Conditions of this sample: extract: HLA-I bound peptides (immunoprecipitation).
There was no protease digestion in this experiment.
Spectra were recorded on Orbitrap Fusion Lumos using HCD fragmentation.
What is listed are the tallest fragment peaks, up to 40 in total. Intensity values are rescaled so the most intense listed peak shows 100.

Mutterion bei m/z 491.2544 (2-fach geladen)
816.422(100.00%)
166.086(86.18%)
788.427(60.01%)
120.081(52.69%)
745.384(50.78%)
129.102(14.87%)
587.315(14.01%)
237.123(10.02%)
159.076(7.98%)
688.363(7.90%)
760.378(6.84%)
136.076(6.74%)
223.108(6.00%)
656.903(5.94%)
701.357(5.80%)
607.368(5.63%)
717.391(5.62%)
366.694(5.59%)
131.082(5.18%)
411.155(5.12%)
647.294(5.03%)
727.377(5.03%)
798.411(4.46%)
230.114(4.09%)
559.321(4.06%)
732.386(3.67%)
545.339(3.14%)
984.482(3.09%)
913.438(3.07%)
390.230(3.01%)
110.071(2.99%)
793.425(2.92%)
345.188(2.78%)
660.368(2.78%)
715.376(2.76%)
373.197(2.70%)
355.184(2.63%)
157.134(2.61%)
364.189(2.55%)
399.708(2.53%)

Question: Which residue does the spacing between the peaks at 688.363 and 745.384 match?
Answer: Gap 57.021: glycine (G), residue mass 57.021.

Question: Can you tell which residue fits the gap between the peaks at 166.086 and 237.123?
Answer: The gap is 71.037, which matches alanine (A), residue mass 71.037.

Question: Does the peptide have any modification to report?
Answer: No, none to report.

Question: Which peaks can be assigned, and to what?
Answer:
166.086: y1 +F
237.123: y2 +A
793.425: y7
345.188: b3 +STR
587.315: b5 +LE
688.363: b6 +T
745.384: b7 +G
373.197: b7 2+
816.422: b8 +A
727.377: b7-H2O
364.189: b7-H2O 2+
798.411: b8-H2O
399.708: b8-H2O 2+
559.321: a5
660.368: a6
717.391: a7
788.427: a8
131.082: int TG-CO
159.076: int TG
230.114: int TGA
120.081: imm. F

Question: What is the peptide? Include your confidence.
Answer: STRLETGAF (prob. 99%)